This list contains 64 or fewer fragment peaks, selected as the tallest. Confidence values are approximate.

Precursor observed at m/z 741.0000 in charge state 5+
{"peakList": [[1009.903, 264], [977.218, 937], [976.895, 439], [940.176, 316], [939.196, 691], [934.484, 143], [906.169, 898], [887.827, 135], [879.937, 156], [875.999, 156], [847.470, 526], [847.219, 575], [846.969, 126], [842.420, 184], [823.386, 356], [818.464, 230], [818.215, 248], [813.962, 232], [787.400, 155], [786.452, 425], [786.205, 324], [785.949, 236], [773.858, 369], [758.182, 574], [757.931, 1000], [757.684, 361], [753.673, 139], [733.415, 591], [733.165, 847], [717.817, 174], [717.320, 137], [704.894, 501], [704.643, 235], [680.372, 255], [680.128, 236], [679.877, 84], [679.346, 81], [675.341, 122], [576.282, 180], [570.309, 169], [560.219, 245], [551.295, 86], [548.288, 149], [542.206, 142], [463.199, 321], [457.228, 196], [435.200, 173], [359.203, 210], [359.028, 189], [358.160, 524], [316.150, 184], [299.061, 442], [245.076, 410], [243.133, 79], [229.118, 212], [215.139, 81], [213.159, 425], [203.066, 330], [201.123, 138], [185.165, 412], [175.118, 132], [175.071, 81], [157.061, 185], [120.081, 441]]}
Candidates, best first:
1. SDIDEIVLVGGSTRIPKIQQLVKEFFNGKEPSR as its M+1 isotope, doubtful
2. SDIDEIVLVGGSTRIPKIQ[Deamidated]QLVKEFFNGKEPSR, doubtful
3. SDIDEIVLVGGSTRIPKIQQ[Deamidated]LVKEFFNGKEPSR, doubtful
Matched peaks, assuming the first: 120.081 Imm-F; 175.071 a2; 175.118 y1; 203.066 b2; 316.150 b3; 358.160 IDE internal; 359.203 y3; 457.228 DEIV internal; 542.206 b5-H2O; 560.219 b5; 787.400 y7; 906.169 y24^3; 934.484 y8; 939.196 y25^3; 976.895 y26^3; 1009.903 b27^3

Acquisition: Organism(s): Homo sapiens. The proteins were cleaved with trypsin. The fragments were produced by HCD.